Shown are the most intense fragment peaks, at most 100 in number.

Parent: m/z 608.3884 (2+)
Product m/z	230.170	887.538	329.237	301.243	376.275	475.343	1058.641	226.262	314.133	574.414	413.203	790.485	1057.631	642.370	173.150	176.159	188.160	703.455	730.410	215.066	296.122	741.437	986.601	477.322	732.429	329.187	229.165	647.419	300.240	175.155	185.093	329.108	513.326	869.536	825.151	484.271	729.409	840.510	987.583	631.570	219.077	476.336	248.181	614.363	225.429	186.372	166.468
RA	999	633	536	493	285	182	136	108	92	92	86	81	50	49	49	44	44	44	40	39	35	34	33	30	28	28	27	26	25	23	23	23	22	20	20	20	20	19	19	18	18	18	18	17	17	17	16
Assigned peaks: 376.275 y1 | 475.343 y2 | 574.414 y3 | 703.455 y4 | 790.485 y5 | 887.538 y6 | 329.237 b1 | 513.326 b3 | 642.370 b4 | 741.437 b5 | 840.510 b6 | 869.536 y6-H2O | 301.243 a1 | 185.093 internal PS | 296.122 internal PSE-H2O | 314.133 internal PSE | 413.203 internal PSEV | 230.170 tag ion
Leading candidate: (tmt)-VPSEVVK(tmt) (0.99)
Formula: C50[13C]8H100N10[15N]2O15; Calculated monoisotopic mass: 1214.7640 Da; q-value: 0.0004; Protein: Mitochondrial S-adenosylmethionine carrier protein (SLC25A26, Q70HW3); Position in protein: 107-113; Organism: Homo sapiens; Observed mass: 1214.762 Da; Residues whose order the peaks leave open: none

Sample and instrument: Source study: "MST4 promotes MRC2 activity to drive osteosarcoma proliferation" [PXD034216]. This sample is of Homo sapiens origin. Sample conditions: strain: SaOS-2; material: osteosarcoma cells; tmt mix: MST4 overexpression and empty vector control, three replicates each. Digestion protease: trypsin. Fragment spectra were generated by HCD and measured on Orbitrap Fusion.